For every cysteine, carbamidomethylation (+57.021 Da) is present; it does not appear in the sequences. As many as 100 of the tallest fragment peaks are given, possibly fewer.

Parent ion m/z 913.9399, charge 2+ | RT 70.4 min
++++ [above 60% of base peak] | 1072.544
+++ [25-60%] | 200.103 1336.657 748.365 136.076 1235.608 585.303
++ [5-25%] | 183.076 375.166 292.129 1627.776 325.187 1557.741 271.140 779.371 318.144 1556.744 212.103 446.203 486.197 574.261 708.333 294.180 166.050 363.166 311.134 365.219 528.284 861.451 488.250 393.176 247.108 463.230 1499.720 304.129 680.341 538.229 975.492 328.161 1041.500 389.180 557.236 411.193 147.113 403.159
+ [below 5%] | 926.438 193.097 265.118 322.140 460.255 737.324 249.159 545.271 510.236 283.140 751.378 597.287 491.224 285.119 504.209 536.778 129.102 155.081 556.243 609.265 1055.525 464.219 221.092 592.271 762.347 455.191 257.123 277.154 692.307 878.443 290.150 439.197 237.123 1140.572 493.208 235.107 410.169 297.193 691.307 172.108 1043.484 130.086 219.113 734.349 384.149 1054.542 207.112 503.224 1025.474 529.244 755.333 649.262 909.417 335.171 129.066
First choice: AQAGYTYPNIYGYAFK (prob. 99%)
Mods: none
Theoretical neutral mass: 1825.8675 Da
Mass error: -1.3 ppm
Explained intensity: 75%
Bond coverage: 14 of 15
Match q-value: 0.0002
Protein: Putative membrane protein (PBR_2390, D8DUB4)
Species: Segatella baroniae
Peak labels: y1 = 147.113; y2 = 294.180; y3 = 365.219; y4 = 528.284; y5 = 585.303; y6 = 748.365; y7 = 861.451; y8 = 975.492; y8 2+ = 488.250; y9 = 1072.544; y9 2+ = 536.778; y10 = 1235.608; y11 = 1336.657; y12 = 1499.720; y13 = 1556.744; y14 = 1627.776; b2 = 200.103; b3 = 271.140; b4 = 328.161; b5 = 491.224; b6 = 592.271; b7 = 755.333; y1-H2O = 129.102; y1-NH3 = 130.086; y2-NH3 = 277.154; y9-NH3 = 1055.525; b2-NH3 = 183.076; b4-NH3 = 311.134; b6-H2O = 574.261; b7-H2O = 737.324; a2 = 172.108; a5 = 463.230; int. AG = 129.066; int. GY-CO = 193.097; int. YA-CO = 207.112; int. PN = 212.103; int. AF = 219.113; int. GY = 221.092; int. YA = 235.107; int. YT-CO = 237.123; int. YT-H2O = 247.108; int. QAG = 257.123; int. YT = 265.118; int. AGY = 292.129; int. GYT-H2O = 304.129; int. GYT = 322.140; int. PNI = 325.187; int. YPN = 375.166; int. AGYT = 393.176; int. GYAF = 439.197; int. YGYA = 455.191; int. PNIYG = 545.271; int. PNIYGY = 708.333; imm Y = 136.076; y13 isotope = 1557.741

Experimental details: The sample was obtained from Segatella baroniae B14. Experimental condition: strain: B14; material: cells; medium: M2-B. Protease: trypsin. Which instrument and fragmentation? Q Exactive HF and HCD.